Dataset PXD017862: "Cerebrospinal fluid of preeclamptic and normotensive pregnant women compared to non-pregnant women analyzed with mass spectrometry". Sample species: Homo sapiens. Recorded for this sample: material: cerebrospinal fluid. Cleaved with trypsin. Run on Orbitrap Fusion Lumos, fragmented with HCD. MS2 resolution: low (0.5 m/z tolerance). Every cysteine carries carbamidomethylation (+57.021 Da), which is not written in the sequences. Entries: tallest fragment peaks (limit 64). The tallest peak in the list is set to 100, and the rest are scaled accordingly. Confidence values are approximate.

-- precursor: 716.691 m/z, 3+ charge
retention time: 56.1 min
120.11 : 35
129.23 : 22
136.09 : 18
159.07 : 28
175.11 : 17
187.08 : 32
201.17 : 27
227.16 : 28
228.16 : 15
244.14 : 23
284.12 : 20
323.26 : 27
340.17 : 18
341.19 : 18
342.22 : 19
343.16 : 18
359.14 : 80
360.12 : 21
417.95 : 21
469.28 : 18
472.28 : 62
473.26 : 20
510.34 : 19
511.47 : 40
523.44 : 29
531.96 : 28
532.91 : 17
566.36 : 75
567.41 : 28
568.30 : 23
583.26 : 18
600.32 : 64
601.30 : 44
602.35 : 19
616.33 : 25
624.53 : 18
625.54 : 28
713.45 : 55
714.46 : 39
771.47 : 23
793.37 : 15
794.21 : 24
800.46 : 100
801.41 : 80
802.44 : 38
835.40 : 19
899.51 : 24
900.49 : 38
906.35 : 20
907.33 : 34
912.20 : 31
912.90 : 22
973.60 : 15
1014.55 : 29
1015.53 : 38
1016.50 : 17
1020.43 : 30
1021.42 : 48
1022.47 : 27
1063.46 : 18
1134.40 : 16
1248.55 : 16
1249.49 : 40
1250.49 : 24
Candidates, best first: {"DAPDHQELNLDVSLQ(deam)LPSR": 0.50, "DAPDHQELN(deam)LDVSLQLPSR": 0.25, "DAPDHQ(deam)ELNLDVSLQLPSR": 0.15}
Positional isomers that this scan does not fully resolve.
Neutral mass: 2147.051 Da
Identified fragments (best match):
359.14  y3
801.41  y7
472.28  y4
601.30  y5
1015.53  y9
802.44  y7 isotope
900.49  y8
187.08  b2
1020.43  b9
159.07  a2
244.14  y2-H2O
360.12  y3 isotope
284.12  b3
473.26  y4 isotope
906.35  b8
342.22  y3-NH3
602.35  y5 isotope
341.19  y3-H2O
583.26  y5-H2O
1016.50  y9 isotope
175.11  y1
1248.55  b11
793.37  b7